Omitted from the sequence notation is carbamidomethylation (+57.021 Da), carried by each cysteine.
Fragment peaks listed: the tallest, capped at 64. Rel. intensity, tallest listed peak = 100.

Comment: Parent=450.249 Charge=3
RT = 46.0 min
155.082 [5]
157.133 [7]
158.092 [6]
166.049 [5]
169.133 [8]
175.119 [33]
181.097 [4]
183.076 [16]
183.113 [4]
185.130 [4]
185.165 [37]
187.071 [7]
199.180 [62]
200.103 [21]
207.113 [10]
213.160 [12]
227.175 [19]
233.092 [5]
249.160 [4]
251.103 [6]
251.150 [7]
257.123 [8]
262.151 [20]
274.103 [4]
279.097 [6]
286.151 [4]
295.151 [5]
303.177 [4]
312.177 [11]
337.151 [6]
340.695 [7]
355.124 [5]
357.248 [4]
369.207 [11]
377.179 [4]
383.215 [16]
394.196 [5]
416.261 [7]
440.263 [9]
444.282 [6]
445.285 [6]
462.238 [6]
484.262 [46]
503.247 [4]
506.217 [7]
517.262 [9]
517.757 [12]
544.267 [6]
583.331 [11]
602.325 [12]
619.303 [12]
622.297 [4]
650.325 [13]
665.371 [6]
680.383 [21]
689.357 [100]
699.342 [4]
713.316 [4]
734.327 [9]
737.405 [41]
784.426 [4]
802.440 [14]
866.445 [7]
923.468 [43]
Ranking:
* IIAQGEGPVTAHR (prob. 99%)
Calculated monoisotopic mass: 1347.7259 Da; Protein match: NLP/P60 family protein (SPO3718, Q5LM46); Location: 231-243; Residues the ladder does not order: A3-Q4
Assignments: 155.08 is GP internal | 157.13 is IA-28 internal | 158.09 is y1-17 | 175.12 is y1 | 185.13 is IA internal | 187.07 is GE internal | 199.18 is a2 | 200.10 is AQ internal | 227.18 is b2 | 257.12 is AQG internal | 295.15 is y2-17 | 312.18 is y2 | 340.70 is y6^2+ | 369.21 is y7^2+ | 383.22 is y3 | 462.24 is y9^2+ | 484.26 is y4 | 517.26 is y10-18^2+ | 517.76 is y10-17^2+ | 583.33 is y5 | 680.38 is y6 | 737.41 is y7 | 866.45 is y8 | 923.47 is y9

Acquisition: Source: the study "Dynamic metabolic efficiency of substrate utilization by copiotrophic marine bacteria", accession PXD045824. Species in the dataset: Alteromonas macleodii and Ruegeria pomeroyi DSS-3. Sample details: strain: DSS-3; material: cells; medium: acetate. Enzymatic digestion was performed using trypsin. Instrument = Orbitrap Fusion.